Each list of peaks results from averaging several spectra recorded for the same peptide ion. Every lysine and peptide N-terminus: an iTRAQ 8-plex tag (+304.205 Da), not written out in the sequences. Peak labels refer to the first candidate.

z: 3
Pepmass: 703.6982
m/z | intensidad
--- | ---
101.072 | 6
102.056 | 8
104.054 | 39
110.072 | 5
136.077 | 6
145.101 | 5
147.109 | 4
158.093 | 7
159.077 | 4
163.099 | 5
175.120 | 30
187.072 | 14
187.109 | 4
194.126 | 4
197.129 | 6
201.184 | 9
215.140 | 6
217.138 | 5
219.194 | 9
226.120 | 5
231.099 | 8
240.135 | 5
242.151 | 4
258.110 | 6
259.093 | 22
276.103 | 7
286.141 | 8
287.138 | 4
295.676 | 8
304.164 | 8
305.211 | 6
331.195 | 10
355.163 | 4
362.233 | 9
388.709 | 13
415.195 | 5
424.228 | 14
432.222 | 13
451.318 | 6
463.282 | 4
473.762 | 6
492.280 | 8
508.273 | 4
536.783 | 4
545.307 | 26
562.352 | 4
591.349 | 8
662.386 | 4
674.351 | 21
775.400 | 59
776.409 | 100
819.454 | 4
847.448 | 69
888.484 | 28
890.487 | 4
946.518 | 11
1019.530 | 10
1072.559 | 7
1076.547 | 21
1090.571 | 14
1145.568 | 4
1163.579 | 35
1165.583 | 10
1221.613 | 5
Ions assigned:
mz,ion
175.120,y1+
304.164,y2+
432.222,y3+
545.307,y4+
674.351,y5+
775.400,y6+
888.484,y7+
1019.530,y8+
1076.547,y9+
1163.579,y10+
362.233,b1+
776.409,b5+
847.448,b6+
946.518,b7+
1090.571,b9+
1221.613,b10+
158.093,y1-NH3+
287.138,y2-NH3+
415.195,y3-NH3+
1145.568,y10-H2O+
1072.559,b9-H2O+
463.282,a2+
562.352,a3+
819.454,a6+
159.077,int(AD-CO)
187.072,int(AD)
187.109,int(VS)
197.129,int(LT-H2O)
215.140,int(LT)
231.099,int(TE)
242.151,int(LQ)
258.110,int(QE)
276.103,int(SGM)
286.141,int(VAD)
101.072,imm(Q)
102.056,imm(E)
104.054,imm(M)
305.211,intact tag
Ranked matches:
1. GEVADAVSGMLTELQER | 99%
Mods: only the fixed ones | Cleavages seen: 13 of 16 | Protein: Tryptophan--tRNA ligase (trpS, P00954) | Protein positions: 275-291 | Taxon: Escherichia coli | Order not fixed by the main ion series: E2-D5

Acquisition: The sample derives from Escherichia coli. Fragmentation method: HCD.